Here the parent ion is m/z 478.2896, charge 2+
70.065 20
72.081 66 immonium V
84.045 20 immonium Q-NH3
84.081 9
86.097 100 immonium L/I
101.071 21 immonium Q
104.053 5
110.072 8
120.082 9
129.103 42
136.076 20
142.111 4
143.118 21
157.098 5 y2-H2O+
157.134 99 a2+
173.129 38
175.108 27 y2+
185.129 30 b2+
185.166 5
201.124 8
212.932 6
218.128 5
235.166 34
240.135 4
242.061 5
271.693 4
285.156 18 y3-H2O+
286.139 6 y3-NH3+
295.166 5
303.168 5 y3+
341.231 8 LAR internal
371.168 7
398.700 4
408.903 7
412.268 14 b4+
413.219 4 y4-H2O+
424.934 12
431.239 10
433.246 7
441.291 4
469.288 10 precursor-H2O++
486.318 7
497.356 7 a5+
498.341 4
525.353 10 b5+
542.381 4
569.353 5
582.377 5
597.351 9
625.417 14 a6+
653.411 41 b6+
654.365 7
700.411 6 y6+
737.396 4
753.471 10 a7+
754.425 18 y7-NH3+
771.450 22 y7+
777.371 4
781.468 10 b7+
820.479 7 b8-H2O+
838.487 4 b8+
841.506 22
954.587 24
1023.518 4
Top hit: ALARLQQGV
How sure: very high
Other candidates: none
Molecular formula: C41H74N14O12
Mass error: +3.7 ppm
Cleavages seen: 7 of 8
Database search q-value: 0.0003
Organism: Homo sapiens
Order taken from the database: A1-L2

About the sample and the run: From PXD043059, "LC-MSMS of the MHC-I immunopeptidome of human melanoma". The origin of the sample is Homo sapiens. The sample: extract: MHC class I immunoprecipitated peptides. Peptides analyzed as is, no protease digest. The instrument in this experiment was orbitrap.